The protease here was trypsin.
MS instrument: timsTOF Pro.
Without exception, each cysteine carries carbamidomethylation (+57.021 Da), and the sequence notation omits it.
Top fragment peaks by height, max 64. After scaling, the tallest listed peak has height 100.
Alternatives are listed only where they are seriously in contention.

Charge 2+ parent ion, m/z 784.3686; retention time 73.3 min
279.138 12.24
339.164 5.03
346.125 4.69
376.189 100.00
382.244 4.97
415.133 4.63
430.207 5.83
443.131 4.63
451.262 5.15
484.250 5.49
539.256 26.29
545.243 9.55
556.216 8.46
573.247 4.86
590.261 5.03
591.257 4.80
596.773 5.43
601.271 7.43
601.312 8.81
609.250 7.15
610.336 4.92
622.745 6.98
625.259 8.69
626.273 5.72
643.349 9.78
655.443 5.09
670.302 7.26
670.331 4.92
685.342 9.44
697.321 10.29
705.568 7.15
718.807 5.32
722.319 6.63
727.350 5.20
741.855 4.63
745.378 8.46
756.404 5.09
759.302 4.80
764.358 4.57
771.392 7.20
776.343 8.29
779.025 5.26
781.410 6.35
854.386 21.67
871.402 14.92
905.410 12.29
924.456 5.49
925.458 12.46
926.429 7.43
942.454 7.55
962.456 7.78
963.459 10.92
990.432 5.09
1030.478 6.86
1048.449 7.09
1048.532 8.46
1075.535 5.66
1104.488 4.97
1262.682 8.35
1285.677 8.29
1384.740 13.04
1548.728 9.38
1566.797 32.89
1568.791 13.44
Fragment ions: 279.138 y2, 376.189 y3, 539.256 y4, 626.273 y5, 697.321 y6, 924.456 y8, 573.247 b6, 871.402 b9, 942.454 b10, 443.131 b5-17, 556.216 b6-17, 854.386 b9-17
Top hit: GNACGIANLASYPIM[Oxidation] (confident)
Modifications: oxidation on M15 | Error: +3.6 ppm | Matched intensity: 36% | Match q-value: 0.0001